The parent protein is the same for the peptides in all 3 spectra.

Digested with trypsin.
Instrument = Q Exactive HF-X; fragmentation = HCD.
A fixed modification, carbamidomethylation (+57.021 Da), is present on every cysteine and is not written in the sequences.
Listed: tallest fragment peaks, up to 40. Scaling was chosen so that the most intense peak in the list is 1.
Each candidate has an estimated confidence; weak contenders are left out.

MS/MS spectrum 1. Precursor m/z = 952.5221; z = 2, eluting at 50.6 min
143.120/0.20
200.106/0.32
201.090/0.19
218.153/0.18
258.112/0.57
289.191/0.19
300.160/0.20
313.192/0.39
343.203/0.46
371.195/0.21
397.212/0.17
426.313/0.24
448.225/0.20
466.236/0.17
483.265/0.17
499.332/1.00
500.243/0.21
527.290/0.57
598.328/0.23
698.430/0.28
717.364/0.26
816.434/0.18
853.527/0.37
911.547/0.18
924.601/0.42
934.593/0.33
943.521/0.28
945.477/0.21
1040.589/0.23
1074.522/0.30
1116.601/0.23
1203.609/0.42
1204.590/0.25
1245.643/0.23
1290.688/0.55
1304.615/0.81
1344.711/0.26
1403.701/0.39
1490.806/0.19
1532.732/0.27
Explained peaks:
m/z 218.153: y2 +AK
m/z 289.191: y3 +A
m/z 499.332: y5 +PL
m/z 698.430: y7 +AQ
m/z 911.547: y9 +NV
m/z 1040.589: y10 +E
m/z 1290.688: y12 +SY
m/z 1490.806: y14 +SL
m/z 200.106: b2 +QA
m/z 313.192: b3 +L
m/z 397.212: b4-NH3
m/z 483.265: b5-H2O
m/z 943.521: p-H2O(2+)
ID: QALTSLSYENVAQPLAAK (prob. 0.99)
Probable co-eluting peptide: AEGIEVTEEEVNEEVAR (2+, m/z 951.96): b2 201.090, b3 258.112, b4 371.195, b5 500.243, y6 717.364, y7 816.434, y8 945.477, y9 1074.522, y11 1304.615, y13 1532.732

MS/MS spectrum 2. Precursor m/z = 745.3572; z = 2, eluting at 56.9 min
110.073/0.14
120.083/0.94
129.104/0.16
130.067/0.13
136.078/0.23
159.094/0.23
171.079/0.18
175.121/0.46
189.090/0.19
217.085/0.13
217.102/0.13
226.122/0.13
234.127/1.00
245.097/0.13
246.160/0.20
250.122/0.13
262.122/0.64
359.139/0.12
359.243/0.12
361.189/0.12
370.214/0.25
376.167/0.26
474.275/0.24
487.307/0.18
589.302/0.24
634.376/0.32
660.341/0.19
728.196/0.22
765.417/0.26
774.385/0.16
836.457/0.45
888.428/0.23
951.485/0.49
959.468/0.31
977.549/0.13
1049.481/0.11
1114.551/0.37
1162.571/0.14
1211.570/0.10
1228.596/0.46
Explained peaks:
m/z 175.121: y1 +R
m/z 246.160: y2 +A
m/z 359.243: y3 +I
m/z 487.307: y4 +Q
m/z 634.376: y5 +F
m/z 765.417: y6 +M
m/z 836.457: y7 +A
m/z 951.485: y8 +D
m/z 1114.551: y9 +Y
m/z 1228.596: y10 +N
m/z 262.122: b2 +NF
m/z 376.167: b3 +N
m/z 1211.570: y10-NH3
m/z 245.097: b2-NH3
m/z 359.139: b3-NH3
m/z 234.127: a2
m/z 120.083: imm F
m/z 136.078: imm Y
ID: NFNYDAMFQIAR (prob. 0.99)

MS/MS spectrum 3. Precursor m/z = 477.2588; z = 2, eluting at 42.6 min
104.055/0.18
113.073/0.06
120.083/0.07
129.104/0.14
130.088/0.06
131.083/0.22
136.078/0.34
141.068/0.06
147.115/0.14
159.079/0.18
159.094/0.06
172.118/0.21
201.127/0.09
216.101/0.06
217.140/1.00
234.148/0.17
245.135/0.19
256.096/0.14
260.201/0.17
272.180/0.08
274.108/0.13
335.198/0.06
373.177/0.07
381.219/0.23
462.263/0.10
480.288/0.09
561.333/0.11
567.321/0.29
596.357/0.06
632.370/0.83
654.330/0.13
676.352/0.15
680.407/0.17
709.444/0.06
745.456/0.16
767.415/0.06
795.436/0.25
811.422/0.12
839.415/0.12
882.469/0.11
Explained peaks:
m/z 147.115: y1 +K
m/z 234.148: y2 +S
m/z 381.219: y3 +F
m/z 480.288: y4 +V
m/z 567.321: y5 +S
m/z 680.407: y6 +L
m/z 795.436: y7 +D
m/z 882.469: y8 +S
m/z 159.079: b2 +AS
m/z 274.108: b3 +D
m/z 129.104: y1-H2O
m/z 130.088: y1-NH3
m/z 141.068: b2-H2O
m/z 256.096: b3-H2O
m/z 131.083: a2
m/z 120.083: imm F
ID: ASDLSVFSK (prob. 0.99)

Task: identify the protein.
ATP-dependent helicase/deoxyribonuclease subunit B (addB, A0A2X0QQK9, Brochothrix thermosphacta).

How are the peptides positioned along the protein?
ASDLSVFSK (103-111), NFNYDAMFQIAR (389-400), QALTSLSYENVAQPLAAK (756-773).

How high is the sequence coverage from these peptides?
Of 1160 residues, they cover 39 (3%).